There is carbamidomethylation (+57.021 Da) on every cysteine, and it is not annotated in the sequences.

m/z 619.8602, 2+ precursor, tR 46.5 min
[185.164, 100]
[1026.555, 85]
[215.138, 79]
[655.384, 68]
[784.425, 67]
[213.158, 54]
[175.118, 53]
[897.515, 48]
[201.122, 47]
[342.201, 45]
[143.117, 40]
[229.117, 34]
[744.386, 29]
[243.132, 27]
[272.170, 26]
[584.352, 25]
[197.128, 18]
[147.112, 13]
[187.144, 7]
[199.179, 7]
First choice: IVELEAAQLPR (confident, 99%)
Chemical formula: C55H95N15O17
Theoretical neutral mass: 1237.7030 Da
Error: +2.3 ppm
Backbone bonds with an ion: 7 of 10
Measured neutral mass: 1237.706 Da
Fragment assignments:
ion	m/z
a2	185.164
y9	1026.555
int. EL-CO	215.138
y6	655.384
y7	784.425
b2	213.158
y1	175.118
y8	897.515
int. VE-CO	201.122
b3	342.201
int. VE	229.117
int. EL	243.132
y2	272.170
y5	584.352

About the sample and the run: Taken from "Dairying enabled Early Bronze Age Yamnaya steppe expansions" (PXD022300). Calculus decalcified in EDTA; proteins digested with trypsin by filter-aided sample preparation or SP3; C18 StageTip cleanup; nanoLC-MS/MS on a C18 HSS T3 column, data-dependent HCD on a Q Exactive HF or a Q Exactive. Experimental condition: organism: Homo sapiens; material: dental calculus (ancient). Peptides were generated by digestion with trypsin. Spectra were acquired on Q Exactive HF.